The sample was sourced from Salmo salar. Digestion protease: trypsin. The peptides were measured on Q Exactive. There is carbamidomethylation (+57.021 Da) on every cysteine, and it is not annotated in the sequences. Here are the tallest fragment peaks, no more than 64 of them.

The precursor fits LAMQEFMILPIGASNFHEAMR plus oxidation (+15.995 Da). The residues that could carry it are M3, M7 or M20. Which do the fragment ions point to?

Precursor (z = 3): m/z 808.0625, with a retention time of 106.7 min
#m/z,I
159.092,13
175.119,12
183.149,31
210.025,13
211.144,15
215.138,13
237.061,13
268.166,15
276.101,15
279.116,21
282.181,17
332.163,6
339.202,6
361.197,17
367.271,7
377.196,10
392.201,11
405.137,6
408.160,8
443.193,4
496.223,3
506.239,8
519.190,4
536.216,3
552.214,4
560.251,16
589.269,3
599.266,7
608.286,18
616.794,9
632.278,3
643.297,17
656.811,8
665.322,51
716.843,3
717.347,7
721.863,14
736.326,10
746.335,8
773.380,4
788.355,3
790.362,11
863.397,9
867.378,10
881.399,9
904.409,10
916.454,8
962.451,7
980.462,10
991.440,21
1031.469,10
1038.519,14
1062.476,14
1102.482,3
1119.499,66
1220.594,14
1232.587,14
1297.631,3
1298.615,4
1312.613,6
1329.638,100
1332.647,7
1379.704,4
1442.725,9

LAM[Oxidation]QEFMILPIGASNFHEAMR, with M3 as the site. Agreement with b3 at 332.163, b5 at 589.269 and b6 at 736.326 is found for M3 but not for M7. Judged by y12^2+ at 665.322, y10 at 1119.499 and y12 at 1329.638, the fit is to M3 and not to M20.

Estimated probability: 0.99
Peak assignments:
ion	m/z
y1	175.119
y3	377.196
y4	506.239
y5	643.297
y6	790.362
y7	904.409
y8	991.440
y8^2+	496.223
y9	1062.476
y10	1119.499
y10^2+	560.251
y11	1232.587
y11^2+	616.794
y12	1329.638
y12^2+	665.322
y13	1442.725
y13^2+	721.863
b3	332.163
b5	589.269
b6	736.326
b7	867.378
b8	980.462
y10-NH3	1102.482
y11-NH3^2+	608.286
y12-NH3	1312.613
y12-NH3^2+	656.811
b3-CH4SO	268.166
b4-NH3	443.193
b8-CH4SO	916.454
b8-H2O	962.451
int. LP-CO	183.149
int. LP	211.144
int. M[Oxidation]Q	276.101
int. FM	279.116
int. PIGA	339.202
int. FMI	392.201
int. EFM	408.160
int. QEFM	536.216
int. M[Oxidation]QEF	552.214